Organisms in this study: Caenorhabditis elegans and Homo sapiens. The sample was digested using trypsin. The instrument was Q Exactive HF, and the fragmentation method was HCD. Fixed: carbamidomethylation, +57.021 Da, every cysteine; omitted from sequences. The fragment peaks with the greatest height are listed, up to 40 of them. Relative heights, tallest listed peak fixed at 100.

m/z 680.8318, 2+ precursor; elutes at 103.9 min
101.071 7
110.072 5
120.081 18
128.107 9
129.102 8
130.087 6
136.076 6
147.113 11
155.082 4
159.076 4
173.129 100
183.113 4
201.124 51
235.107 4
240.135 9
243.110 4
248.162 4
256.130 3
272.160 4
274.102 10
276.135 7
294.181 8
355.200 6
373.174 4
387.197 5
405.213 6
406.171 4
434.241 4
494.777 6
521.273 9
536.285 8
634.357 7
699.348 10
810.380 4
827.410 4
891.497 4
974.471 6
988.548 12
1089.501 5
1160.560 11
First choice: SLADFQYNQFK
Estimated probability: 0.99
Modifications: none
Monoisotopic mass: 1359.6459 Da
Matched intensity: 70%
Bond coverage: 8 of 10
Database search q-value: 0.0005
Protein match: Isobutyryl-CoA dehydrogenase, mitochondrial (acdh-9, Q95YB2)
Protein positions: 296-306
Species: Caenorhabditis elegans
Measured neutral mass: 1359.649 Da
Order not fixed by the main ion series: S1-L2, N8-Q9
Peak assignments:
101.071,imm Q
120.081,imm F
129.102,y1-H2O
130.087,y1-NH3
136.076,imm Y
147.113,y1
173.129,a2
183.113,b2-H2O
201.124,b2
243.110,NQ internal
272.160,b3
276.135,FQ internal
294.181,y2
405.213,y3-NH3
406.171,QYN internal
536.285,y4
699.348,y5
810.380,y6-NH3
827.410,y6
974.471,y7
1089.501,y8